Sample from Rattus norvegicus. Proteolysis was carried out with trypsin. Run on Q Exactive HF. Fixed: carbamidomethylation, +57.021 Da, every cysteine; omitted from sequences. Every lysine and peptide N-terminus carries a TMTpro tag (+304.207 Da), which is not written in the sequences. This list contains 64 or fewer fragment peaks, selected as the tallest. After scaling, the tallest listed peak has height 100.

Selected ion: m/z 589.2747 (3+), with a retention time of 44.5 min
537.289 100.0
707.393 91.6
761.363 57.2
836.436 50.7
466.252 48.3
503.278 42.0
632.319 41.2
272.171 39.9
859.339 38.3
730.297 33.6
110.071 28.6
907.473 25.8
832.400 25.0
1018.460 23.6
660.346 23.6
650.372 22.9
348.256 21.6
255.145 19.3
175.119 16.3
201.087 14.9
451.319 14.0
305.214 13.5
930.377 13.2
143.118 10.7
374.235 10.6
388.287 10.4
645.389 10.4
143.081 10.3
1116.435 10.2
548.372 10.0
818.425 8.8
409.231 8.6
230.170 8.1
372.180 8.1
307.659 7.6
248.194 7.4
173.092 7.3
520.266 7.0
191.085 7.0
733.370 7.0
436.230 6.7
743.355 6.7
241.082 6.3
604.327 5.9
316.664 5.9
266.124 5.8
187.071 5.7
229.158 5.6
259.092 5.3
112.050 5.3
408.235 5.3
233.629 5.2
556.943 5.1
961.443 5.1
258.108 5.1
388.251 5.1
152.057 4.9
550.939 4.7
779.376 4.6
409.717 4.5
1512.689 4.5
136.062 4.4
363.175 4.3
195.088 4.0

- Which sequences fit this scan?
  S[Phospho]EEEAEGLAGHPR 0.99

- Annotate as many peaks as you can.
  - 110.07: H immonium
- 173.09: internal EA-CO
- 175.12: y1
- 187.07: internal EG
- 195.09: internal GH
- 201.09: internal EA
- 233.63: y4 2+
- 241.08: internal EE-H2O
- 255.15: y2-NH3
- 258.11: internal AEG
- 259.09: internal EE
- 266.12: internal AGH
- 272.17: y2
- 305.21: intact tag
- 363.18: internal AGHP
- 409.23: y3
- 409.72: y8-H2O 2+
- 466.25: y4
- 503.28: b2-H3PO4
- 520.27: y5-NH3
- 537.29: y5
- 632.32: b3-H3PO4
- 650.37: y6
- 707.39: y7
- 730.30: b3
- 761.36: b4-H3PO4
- 818.43: y8-H2O
- 832.40: b5-H3PO4
- 836.44: y8
- 859.34: b4
- 907.47: y9
- 930.38: b5
- 961.44: b6-H3PO4
- 1018.46: b7-H3PO4
- 1116.44: b7

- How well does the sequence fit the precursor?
  +1.0 ppm, based on a calculated m/z of 589.2741.

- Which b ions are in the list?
  b3, b4, b5 and b7.

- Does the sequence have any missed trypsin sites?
  No missed cleavages.